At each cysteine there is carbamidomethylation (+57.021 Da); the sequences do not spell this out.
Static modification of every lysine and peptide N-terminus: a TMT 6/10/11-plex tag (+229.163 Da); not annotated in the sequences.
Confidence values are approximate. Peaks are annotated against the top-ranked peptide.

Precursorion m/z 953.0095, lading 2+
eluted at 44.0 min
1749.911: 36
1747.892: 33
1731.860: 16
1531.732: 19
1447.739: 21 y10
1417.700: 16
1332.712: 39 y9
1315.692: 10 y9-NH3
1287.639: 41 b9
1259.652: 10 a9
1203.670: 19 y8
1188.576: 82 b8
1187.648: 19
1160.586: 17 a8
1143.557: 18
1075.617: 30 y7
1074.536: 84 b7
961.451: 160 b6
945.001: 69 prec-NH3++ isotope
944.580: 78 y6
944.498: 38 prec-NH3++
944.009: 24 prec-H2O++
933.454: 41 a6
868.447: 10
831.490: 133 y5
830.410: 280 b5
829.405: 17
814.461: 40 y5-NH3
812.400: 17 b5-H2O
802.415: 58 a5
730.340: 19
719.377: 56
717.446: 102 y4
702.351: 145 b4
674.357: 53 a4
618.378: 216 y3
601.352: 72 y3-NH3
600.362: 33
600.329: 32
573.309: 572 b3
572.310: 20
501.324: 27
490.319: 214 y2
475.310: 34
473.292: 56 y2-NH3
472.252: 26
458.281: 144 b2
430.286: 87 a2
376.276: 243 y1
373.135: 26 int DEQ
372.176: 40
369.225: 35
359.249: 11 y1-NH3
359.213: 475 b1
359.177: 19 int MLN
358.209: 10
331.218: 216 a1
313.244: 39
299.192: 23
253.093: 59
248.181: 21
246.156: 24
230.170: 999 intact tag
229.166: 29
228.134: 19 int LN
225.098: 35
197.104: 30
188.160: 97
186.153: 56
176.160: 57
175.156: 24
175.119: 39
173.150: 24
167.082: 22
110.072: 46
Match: EVDEQMLNVQNK - 99%
Calculated mass: 1904.0079 Da; Precursor error: -1.8 ppm; Bonds covered: 11 of 11; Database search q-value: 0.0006

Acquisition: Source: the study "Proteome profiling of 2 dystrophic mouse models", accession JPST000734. The sample material stems from Mus musculus. Experimental condition: strain: C57BL/6 background; material: tibialis anterior muscle; health: mixed: healthy and Duchenne muscular dystrophy models; time: 16 weeks of age; multiplexed genotypes: wild type, mdx, mdx52 (3 mice each); fraction: IEF fraction 24. Enzyme used for proteolysis: trypsin. Acquired on Q Exactive with HCD.